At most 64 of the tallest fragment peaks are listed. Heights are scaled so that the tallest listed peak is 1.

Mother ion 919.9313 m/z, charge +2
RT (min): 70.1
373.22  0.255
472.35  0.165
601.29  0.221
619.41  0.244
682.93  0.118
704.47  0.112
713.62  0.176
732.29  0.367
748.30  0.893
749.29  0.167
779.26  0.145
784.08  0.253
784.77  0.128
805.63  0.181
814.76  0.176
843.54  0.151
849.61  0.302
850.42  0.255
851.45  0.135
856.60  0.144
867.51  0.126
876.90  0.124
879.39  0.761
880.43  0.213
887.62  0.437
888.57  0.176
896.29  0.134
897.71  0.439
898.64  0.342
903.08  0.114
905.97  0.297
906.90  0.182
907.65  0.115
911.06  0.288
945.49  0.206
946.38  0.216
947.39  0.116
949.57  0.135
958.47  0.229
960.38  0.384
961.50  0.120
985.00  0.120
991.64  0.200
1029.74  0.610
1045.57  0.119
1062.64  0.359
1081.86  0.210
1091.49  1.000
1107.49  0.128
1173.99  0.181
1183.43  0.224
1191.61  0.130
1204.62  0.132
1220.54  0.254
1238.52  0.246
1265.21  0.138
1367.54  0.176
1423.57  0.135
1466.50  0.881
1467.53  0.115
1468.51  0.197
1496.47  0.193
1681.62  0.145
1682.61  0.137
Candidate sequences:
* [TMT6plex]-LEEMFPDEMDTPR, probability 99%
Molecular formula: C76[13C]4H124N17[15N]O27S2
Theoretical neutral mass: 1837.8429 Da
Precursor error: +2.8 ppm
Backbone bonds with an ion: 8 of 12
Protein match: Pre-rRNA-processing protein TSR1 homolog (Tsr1, Q5SWD9)
Organism: Mus musculus
Neutral mass: 1837.848 Da
Matched peaks:
y3 373.22
b2 472.35
b3 601.29
b4 732.29
y6 748.30
y6 isotope 749.29
b5 879.39
b5 isotope 880.43
precursor-H2O 2+ 911.06
b6-H2O 958.47
y8 960.38
y8 isotope 961.50
b7 1091.49
y9 1107.49
b8 1220.54
y10 1238.52
y11 1367.54
b10 1466.50
b10 isotope 1467.53
y12 1496.47

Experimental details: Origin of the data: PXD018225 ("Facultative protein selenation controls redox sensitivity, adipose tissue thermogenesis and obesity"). The material is from Mus musculus. Proteins were digested with trypsin. Peptides were fragmented with CID and the spectra were recorded on LTQ Orbitrap Velos. MS2 resolution: low (0.5 m/z tolerance).